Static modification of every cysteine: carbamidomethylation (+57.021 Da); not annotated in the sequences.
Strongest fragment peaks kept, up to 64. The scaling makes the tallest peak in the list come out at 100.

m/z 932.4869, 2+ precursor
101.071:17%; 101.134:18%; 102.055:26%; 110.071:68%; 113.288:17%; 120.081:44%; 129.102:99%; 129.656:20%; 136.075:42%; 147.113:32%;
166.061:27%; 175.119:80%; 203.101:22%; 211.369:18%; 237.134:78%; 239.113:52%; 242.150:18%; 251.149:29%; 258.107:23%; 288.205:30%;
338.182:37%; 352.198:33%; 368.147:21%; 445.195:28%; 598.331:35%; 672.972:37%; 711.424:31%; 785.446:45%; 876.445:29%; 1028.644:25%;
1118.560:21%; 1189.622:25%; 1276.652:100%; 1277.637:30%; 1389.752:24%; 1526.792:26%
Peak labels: [(175.119, "y1"), (288.205, "y2"), (785.446, "y7"), (1189.622, "y10"), (1276.652, "y11"), (1389.752, "y12"), (1526.792, "y13"), (237.134, "b2"), (338.182, "b3"), (239.113, "HT internal"), (251.149, "HL internal"), (258.107, "EQ internal"), (352.198, "THL internal"), (101.071, "immonium Q"), (102.055, "immonium E"), (110.071, "immonium H"), (120.081, "immonium F")]
Possible identities: {"VHTHLSEQFPAISELR": "99%"}
Chemical formula: C83H130N24O25; Calculated monoisotopic mass: 1862.9639 Da; Error: -2.5 ppm; Explained intensity: 56%; Backbone bonds with an ion: 8 of 15; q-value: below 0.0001; Protein's organism: Bordetella bronchiseptica; Residues the ladder does not order: V1-H2, E7-F9, P10-E14

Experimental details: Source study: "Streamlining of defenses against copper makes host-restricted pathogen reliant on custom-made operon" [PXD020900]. Organism(s): Bordetella bronchiseptica. Experimental condition: material: cells; medium: Stainer-Scholte medium. Digestion was done with trypsin. Tandem mass spectra were obtained on Q Exactive.